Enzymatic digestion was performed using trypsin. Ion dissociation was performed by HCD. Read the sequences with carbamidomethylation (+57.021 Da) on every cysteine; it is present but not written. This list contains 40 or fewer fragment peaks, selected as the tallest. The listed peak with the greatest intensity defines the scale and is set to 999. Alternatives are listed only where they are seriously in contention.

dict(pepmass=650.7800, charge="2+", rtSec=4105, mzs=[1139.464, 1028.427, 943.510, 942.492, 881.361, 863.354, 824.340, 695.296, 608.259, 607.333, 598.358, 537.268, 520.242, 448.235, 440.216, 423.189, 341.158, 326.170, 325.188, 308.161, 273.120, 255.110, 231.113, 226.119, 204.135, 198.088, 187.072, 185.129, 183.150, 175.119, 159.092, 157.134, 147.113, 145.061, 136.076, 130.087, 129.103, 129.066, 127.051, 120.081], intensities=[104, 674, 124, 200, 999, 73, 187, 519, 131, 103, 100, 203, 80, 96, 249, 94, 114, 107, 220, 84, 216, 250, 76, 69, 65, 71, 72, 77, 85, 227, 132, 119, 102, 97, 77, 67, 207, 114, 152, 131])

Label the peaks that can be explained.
[(175.119, "y1 +R"), (448.235, "y3 +CL"), (695.296, "y5 +SC"), (824.340, "y6 +Q[+0.9840]"), (881.361, "y7 +G"), (1028.427, "y8 +F"), (145.061, "b2 +GS"), (273.120, "b3 +Q"), (863.354, "y7-H2O"), (1139.464, "y9-NH3"), (127.051, "b2-H2O"), (255.110, "b3-H2O"), (187.072, "int GQ[+0.9840]"), (120.081, "immonium F")]

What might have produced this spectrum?
GSQFGQ[+0.9840]SCCLR
Probability: 0.90